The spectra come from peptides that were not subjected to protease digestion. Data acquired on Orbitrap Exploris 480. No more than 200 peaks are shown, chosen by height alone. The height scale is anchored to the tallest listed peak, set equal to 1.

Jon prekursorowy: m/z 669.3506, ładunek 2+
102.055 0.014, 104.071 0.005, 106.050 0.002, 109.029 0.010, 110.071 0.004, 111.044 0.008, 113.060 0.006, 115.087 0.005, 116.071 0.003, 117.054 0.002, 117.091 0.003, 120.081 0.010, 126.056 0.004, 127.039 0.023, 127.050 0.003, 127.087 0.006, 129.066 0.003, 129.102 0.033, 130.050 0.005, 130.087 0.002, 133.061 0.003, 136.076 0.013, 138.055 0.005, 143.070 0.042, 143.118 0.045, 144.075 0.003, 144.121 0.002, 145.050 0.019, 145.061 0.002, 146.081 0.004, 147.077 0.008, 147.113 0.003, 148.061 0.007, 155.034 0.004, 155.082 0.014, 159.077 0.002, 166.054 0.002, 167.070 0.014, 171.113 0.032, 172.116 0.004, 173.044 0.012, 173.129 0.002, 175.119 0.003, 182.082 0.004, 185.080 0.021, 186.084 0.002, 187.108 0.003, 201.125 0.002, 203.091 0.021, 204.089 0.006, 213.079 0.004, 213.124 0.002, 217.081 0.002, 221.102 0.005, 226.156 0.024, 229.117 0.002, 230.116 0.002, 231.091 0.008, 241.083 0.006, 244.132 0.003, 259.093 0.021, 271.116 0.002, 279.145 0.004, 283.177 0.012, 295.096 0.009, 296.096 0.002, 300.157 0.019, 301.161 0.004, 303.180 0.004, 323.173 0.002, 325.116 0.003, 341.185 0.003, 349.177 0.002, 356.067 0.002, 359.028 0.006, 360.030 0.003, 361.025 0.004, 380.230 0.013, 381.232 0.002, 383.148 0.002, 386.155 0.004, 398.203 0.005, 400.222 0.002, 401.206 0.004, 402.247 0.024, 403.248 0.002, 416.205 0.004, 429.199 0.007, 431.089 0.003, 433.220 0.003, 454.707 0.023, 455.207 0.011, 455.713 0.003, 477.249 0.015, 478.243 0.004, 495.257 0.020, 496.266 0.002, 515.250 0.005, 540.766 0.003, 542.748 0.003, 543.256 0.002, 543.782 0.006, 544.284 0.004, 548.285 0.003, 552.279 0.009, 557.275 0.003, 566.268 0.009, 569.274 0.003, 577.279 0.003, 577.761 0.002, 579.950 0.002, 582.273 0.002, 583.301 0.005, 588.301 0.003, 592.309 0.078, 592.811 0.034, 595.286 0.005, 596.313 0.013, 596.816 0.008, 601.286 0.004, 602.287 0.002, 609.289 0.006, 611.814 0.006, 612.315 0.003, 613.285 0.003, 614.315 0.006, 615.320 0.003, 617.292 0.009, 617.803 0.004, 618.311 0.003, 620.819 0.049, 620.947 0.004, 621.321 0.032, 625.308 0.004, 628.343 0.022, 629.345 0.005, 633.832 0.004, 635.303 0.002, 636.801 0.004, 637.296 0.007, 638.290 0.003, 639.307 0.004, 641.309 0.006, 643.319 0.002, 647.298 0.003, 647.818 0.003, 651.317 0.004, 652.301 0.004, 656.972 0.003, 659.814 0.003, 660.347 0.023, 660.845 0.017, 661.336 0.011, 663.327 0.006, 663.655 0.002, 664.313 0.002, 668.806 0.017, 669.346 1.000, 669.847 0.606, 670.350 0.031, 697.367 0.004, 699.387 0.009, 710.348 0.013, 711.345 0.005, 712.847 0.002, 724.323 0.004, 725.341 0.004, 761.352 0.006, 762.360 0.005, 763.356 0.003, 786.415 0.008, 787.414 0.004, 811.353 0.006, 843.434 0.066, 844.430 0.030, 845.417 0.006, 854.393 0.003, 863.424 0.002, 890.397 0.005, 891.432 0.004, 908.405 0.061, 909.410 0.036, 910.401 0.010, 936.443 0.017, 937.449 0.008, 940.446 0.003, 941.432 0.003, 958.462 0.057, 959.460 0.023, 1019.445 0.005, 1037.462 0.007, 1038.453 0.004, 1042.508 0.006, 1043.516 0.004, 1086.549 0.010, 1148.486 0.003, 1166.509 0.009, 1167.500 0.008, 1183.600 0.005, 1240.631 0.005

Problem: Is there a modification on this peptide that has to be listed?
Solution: No, none.

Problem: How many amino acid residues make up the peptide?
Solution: 14 residues.

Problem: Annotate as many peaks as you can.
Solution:
y2 +GA 147.077
y3 +R 303.180
y4 +V 402.247
y6 +PE 628.343
y7 +A 699.387
y8 +S 786.415
y9 +G 843.434
y10 +D 958.462
y11 +K 1086.549
y11++ 543.782
y12 +P 1183.600
y12++ 592.309
y13 +G 1240.631
y13++ 620.819
b2 +PG 155.082
b4 +PK 380.230
b5 +D 495.257
b6 +G 552.279
b7 +S 639.307
b8 +A 710.348
b10 +PE 936.443
b12++ +VR 596.313
y2-H2O 129.066
y7-H2O++ 341.185
y10-H2O 940.446
y10-NH3 941.432
y12-H2O++ 583.301
y13-H2O++ 611.814
b5-H2O 477.249
a2 127.087
prec-H2O++ 660.347
prec++ 669.346
int GPK 283.177
int GPKD 398.203
immonium E 102.055
b4 isotope 381.232
y4 isotope 403.248
y11++ isotope 544.284
y12++ isotope 592.811
b12++ isotope 596.816
y13-H2O++ isotope 612.315
y13++ isotope 621.321
y6 isotope 629.345
prec-H2O++ isotope 660.845
prec++ isotope 669.847
prec++ 2nd isotope 670.350
y8 isotope 787.414
y9 isotope 844.430
b10 isotope 937.449
y10 isotope 959.460

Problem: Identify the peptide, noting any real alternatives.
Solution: PGPKDGSAPEVRGA
Conf.: firm

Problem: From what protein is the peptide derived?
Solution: Neurosecretory protein VGF (VGF, O15240), residues 49 to 62.

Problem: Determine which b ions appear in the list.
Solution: b2, b4, b5, b6, b7, b8, b10 and b12.

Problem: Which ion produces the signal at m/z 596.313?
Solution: Peak at m/z 596.313, assigned b12++: the first 12 residues (PGPKDGSAPEVR), charge 2+.

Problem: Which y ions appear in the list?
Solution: y2, y3, y4, y6, y7, y8, y9, y10, y11, y12 and y13.